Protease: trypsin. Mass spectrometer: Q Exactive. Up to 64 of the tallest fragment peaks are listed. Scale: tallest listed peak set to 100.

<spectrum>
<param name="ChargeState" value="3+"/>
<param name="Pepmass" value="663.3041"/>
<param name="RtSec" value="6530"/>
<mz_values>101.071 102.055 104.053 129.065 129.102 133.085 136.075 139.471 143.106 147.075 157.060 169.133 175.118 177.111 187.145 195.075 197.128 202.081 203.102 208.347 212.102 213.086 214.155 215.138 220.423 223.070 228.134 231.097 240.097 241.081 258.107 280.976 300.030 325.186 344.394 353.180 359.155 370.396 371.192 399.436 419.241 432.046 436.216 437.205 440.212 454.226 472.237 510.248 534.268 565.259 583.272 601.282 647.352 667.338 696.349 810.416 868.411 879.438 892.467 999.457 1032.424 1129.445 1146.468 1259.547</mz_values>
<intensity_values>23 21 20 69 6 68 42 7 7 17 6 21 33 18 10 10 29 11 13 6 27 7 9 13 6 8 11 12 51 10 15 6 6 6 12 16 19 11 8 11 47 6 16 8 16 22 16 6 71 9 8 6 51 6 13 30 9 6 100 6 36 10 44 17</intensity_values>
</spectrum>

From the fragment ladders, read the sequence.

Neutral precursor mass: 1986.890 Da, from m/z 663.3041 at charge 3+.

Stepping through the y ions from the C-terminus, beginning from water plus a proton (19.018):
y1 175.118: +156.100 = R
y3 419.241: +244.123 = a gap consistent with F + P, or L/I + M
y4 534.268: +115.027 = D
y5 647.352: +113.084 = L/I
y6 810.416: +163.064 = Y
y7 1032.424: +222.008 = C(+119.00)
y8 1146.468: +114.044 = N
y9 1259.547: +113.079 = L/I
Subtract the last y ion from the whole peptide (MH+): 728.35 = a gap, left open

We read the b series from the N-terminus, starting from a proton (1.007):
b2 258.107: +257.100 = a gap consistent with A + W, or E + Q
b3 371.192: +113.085 = L/I
b4 472.237: +101.045 = T
b5 601.282: +129.045 = E

Across the two ladders, b 601.282 to the complement of y 1259.547: 128.08 = Q

Sequence with mass gaps: {257.100}LTEQLNC(cys)YLD{244.123}R. L stands for leucine or isoleucine, which have the same mass.

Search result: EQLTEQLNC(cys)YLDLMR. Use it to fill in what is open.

EQ accounts for the 257.100 gap (calc. 257.101).
LM accounts for the 244.123 gap (calc. 244.125).
Its calculated mass is 1986.885 Da, and the precursor gives 1986.890.

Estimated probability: 0.90
Assignments: y1 = 175.118, y3 = 419.241, y4 = 534.268, y5 = 647.352, y6 = 810.416, y7 = 1032.424, y8 = 1146.468, y9 = 1259.547, b2 = 258.107, b3 = 371.192, b4 = 472.237, b5 = 601.282, y8-NH3 = 1129.445, b2-H2O = 240.097, b2-NH3 = 241.081, b3-H2O = 353.180, b4-H2O = 454.226, b5-H2O = 583.272, a1 = 102.055, int LT-CO = 187.145, int LT-H2O = 197.128, int TE-CO = 203.102, int TE-H2O = 213.086, int LT = 215.138, int LN = 228.134, int TE = 231.097, int TEQ = 359.155, imm. Q = 101.071, imm. M = 104.053, imm. Y = 136.075